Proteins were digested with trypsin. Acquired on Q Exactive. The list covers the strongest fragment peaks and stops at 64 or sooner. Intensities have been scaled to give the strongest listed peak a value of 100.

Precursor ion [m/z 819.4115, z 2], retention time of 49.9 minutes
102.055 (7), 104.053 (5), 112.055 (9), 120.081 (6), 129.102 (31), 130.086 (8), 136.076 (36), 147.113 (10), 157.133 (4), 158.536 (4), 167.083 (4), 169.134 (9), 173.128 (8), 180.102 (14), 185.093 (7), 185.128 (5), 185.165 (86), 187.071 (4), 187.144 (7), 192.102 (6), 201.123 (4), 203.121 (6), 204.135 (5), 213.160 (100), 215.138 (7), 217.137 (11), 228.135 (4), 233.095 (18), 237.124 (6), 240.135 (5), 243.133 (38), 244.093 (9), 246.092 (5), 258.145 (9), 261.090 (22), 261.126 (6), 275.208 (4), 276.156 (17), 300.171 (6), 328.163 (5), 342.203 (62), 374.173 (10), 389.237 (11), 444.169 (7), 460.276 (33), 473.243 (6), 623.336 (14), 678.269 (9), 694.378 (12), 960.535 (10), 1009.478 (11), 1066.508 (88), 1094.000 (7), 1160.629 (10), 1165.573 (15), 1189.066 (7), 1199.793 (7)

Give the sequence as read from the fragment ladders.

Precursor neutral mass is 1636.808 Da (m/z 819.4115, charge state 2+).

y series, C-terminal residue first, counted from water plus a proton (19.018):
y1 147.113: +128.095 = K
y2 276.156: +129.043 = E
y3 389.237: +113.081 = L/I
y4 460.276: +71.039 = A
y5 623.336: +163.060 = Y
y6 694.378: +71.042 = A
y? 1009.478: +315.100 = a stretch of undetermined residues
y? 1066.508: +57.030 = G
y? 1165.573: +99.065 = V
Final y -> MH+: 472.24 = a stretch of undetermined residues

From the N-terminus, the b series, with one proton (1.007) as its origin:
b2 213.160: +212.153 = perhaps L/I + V (order unknown)
b3 342.203: +129.043 = E
b4 473.243: +131.040 = M

So far the sequence reads <gap 212.153>EMVG<gap 315.100>AYALEK, with masses in place of the unread parts. Read L as L or I.

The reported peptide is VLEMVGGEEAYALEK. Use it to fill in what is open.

The gap of 212.153 is VL, calculated 212.152.
The gap of 315.100 is GEE, calculated 315.107.
The whole peptide comes to 1636.802 Da, against 1636.808 measured.

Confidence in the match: 99%
Fragment assignments:
213.16,b2+
1066.51,y10+
185.17,a2+
342.20,b3+
243.13,int LE
136.08,immonium Y
460.28,y4+
129.10,y1-H2O+
261.09,int EM
233.10,int EM-CO
276.16,y2+
1165.57,y11+
623.34,y5+
694.38,y6+
1009.48,y9+
389.24,y3+
374.17,int LEM
147.11,y1+
244.09,int GGE
258.15,y2-H2O+
130.09,y1-NH3+
102.06,immonium E
215.14,int LE-CO
473.24,b4+
185.13,int AL
104.05,immonium M
157.13,int AL-CO
187.07,int GE